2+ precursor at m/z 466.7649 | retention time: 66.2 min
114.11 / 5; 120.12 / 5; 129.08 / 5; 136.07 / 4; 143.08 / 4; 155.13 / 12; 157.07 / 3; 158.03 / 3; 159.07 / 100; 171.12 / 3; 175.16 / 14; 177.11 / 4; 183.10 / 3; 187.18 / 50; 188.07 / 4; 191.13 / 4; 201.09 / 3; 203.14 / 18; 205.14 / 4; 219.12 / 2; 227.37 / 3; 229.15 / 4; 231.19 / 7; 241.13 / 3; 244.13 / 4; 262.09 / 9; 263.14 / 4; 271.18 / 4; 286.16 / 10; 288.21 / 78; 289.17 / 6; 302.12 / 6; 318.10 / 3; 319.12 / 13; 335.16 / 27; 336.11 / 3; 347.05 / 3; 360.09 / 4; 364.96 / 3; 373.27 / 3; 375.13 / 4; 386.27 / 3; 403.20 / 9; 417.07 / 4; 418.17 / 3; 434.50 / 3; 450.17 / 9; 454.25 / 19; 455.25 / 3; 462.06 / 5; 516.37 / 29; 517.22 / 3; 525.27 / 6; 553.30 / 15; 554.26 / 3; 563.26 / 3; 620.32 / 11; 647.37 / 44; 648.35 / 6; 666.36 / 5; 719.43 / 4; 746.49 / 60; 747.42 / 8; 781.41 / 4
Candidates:
#1 SVVMLDLR, 99%
PTMs: none; Chemical formula: C40H73N11O12S; Calculated mass: 931.5161 Da; Precursor error: -0.9 ppm; Precursor neutral mass: 931.515 Da; Stretches of unproven order: S1-V2
Fragment annotation: 159.07: a2, 288.21: y2, 746.49: y6, 187.18: b2, 647.37: y5, 516.37: y4, 175.16: y1, 286.16: b3, 403.20: y3, 747.42: y6 iso1, 648.35: y5 iso1, 271.18: y2-NH3, 517.22: y4 iso1, 386.27: y3-NH3

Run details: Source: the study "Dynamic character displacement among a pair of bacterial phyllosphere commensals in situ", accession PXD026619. Species in the dataset: Rhizobium sp. Leaf68 and Sphingomonas sp. Leaf257. The proteins were cleaved with trypsin. Fragmentation by HCD; spectra measured on Orbitrap Fusion. Low-resolution MS/MS; allow 0.5 m/z on fragment masses.